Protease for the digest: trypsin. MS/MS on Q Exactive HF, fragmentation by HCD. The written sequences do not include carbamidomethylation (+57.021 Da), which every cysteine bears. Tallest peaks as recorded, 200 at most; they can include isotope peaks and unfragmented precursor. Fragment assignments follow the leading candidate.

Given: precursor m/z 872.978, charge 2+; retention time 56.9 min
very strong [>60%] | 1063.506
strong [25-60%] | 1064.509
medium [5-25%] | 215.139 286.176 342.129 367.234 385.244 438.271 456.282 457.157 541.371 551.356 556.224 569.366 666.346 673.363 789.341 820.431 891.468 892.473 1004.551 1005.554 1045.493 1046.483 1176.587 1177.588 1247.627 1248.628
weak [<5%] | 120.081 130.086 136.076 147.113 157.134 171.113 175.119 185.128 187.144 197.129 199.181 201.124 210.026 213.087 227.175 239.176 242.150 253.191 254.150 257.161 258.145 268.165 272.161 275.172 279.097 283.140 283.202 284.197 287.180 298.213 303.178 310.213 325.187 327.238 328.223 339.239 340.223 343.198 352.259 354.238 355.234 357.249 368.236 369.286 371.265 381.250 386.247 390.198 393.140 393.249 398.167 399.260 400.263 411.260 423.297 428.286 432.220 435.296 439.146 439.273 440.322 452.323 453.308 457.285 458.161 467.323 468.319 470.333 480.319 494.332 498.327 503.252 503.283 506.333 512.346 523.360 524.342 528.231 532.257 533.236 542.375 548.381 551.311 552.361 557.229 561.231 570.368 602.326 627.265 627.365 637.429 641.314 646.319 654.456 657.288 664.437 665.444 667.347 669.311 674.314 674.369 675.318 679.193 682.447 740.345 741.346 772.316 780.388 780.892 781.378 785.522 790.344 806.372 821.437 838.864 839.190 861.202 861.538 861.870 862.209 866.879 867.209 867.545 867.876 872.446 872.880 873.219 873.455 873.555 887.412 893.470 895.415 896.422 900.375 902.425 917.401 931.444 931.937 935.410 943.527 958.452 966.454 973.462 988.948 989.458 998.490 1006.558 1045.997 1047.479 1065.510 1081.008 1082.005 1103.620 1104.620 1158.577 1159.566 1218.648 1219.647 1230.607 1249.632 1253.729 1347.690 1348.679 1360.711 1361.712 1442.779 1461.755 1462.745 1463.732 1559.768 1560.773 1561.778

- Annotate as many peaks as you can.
  147.113 [y1 +K]; 275.172 [y2 +Q]; 390.198 [y3 +D]; 503.283 [y4 +L]; 666.346 [y5 +Y]; 781.378 [y6 +D]; 895.415 [y7 +N]; 966.454 [y8 +A]; 1063.506 [y9 +P]; 532.257 [y9++]; 1176.587 [y10 +I]; 1247.627 [y11 +A]; 1360.711 [y12 +L]; 1461.755 [y13 +T]; 171.113 [b2 +LG]; 284.197 [b3 +I]; 385.244 [b4 +T]; 498.327 [b5 +L]; 569.366 [b6 +A]; 682.447 [b7 +I]; 130.086 [y1-NH3]; 257.161 [y2-H2O]; 258.145 [y2-NH3]; 1045.493 [y9-H2O]; 1046.483 [y9-NH3]; 1158.577 [y10-H2O]; 1159.566 [y10-NH3]; 1230.607 [y11-NH3]; 367.234 [b4-H2O]; 480.319 [b5-H2O]; 551.356 [b6-H2O]; 664.437 [b7-H2O]; 357.249 [a4]; 470.333 [a5]; 541.371 [a6]; 654.456 [a7]; 157.134 [internal LA-CO]; 185.128 [internal LA]; 187.144 [internal IT-CO]; 197.129 [internal IT-H2O]; 215.139 [internal IT]; 254.150 [internal GIT-H2O]; 268.165 [internal TLA-H2O]; 272.161 [internal GIT]; 279.097 [internal DY]; 283.140 [internal PAN]; 286.176 [internal TLA]; 298.213 [internal LAI]; 310.213 [internal ITL-H2O]; 328.223 [internal ITL]; 393.140 [internal NDY]; 398.167 [internal PAND]; 399.260 [internal ITLA]; 561.231 [internal PANDY]; 674.314 [internal PANDYL]; 136.076 [imm. Y]; 287.180 [internal TLA iso1]; 368.236 [b4-H2O iso1]; 386.247 [b4 iso1]; 400.263 [internal ITLA iso1]; 542.375 [a6 iso1]; 552.361 [b6-H2O iso1]; 570.368 [b6 iso1]; 665.444 [b7-H2O iso1]; 667.347 [y5 iso1]; 675.318 [internal PANDYL iso1]; 896.422 [y7 iso1]; 1047.479 [y9-NH3 iso1]; 1064.509 [y9 iso1]; 1065.510 [y9 iso2]; 1177.588 [y10 iso1]; 1248.628 [y11 iso1]; 1249.632 [y11 iso2]; 1361.712 [y12 iso1]

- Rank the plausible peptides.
  LGITLAIPANDYLDQK
Confidence: high
Not ruled out: nothing close

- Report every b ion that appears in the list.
  b2, b3, b4, b5, b6 and b7.

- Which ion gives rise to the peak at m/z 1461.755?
  m/z 1461.755 is identified as y13, representing the last 13 residues (TLAIPANDYLDQK), charge 1+.

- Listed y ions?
  y1, y2, y3, y4, y5, y6, y7, y8, y9, y10, y11, y12 and y13.

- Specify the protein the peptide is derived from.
  Slr1438 protein (slr1438, P73504), residues 173 to 188.